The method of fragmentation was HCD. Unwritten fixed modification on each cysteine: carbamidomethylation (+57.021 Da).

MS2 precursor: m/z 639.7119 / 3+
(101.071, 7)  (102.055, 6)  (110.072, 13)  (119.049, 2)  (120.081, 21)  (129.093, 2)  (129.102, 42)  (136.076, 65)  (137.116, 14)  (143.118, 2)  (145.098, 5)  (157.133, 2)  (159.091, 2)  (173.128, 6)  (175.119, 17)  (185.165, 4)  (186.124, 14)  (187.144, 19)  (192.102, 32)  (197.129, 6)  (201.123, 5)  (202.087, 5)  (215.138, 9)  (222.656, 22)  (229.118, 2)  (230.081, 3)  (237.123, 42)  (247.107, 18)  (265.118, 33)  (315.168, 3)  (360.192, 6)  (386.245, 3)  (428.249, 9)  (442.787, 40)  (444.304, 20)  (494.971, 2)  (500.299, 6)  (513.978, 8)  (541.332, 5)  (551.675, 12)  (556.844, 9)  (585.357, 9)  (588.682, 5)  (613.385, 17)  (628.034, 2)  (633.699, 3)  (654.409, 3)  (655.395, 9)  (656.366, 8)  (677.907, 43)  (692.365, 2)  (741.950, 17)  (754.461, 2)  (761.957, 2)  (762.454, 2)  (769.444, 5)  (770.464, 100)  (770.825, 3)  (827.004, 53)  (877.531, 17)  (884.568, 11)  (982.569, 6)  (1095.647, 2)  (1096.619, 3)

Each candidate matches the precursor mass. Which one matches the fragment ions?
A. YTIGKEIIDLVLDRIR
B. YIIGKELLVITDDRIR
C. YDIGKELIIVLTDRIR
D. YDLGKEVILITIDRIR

(A)

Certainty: 99%
Explained peaks:
ion	m/z
immonium E	102.055
immonium Y	136.076
y(1)	175.119
internal-GK	186.124
internal-TI-CO	187.144
internal-TI-H2O	197.129
internal-ID-CO	201.123
internal-TI	215.138
y(3)++	222.656
internal-ID	229.118
a(2)	237.123
b(2)-H2O	247.107
b(2)	265.118
internal-GKE	315.168
b(3)-H2O	360.192
y(6)++	386.245
internal-IGKE	428.249
y(7)++	442.787
y(3)	444.304
y(8)++	500.299
y(13)+++	513.978
y(14)+++	551.675
y(9)++	556.844
y(15)+++	585.357
y(10)++	613.385
y(5)-H2O	654.409
y(5)-NH3	655.395
y(11)++	677.907
b(6)	692.365
y(12)++	741.950
y(6)-NH3	754.461
y(13)-NH3++	761.957
y(13)-NH3++ iso1	762.454
y(13)++	770.464
y(14)++	827.004
y(15)++	877.531
y(7)	884.568
y(8)-NH3	982.569
y(9)-NH3	1095.647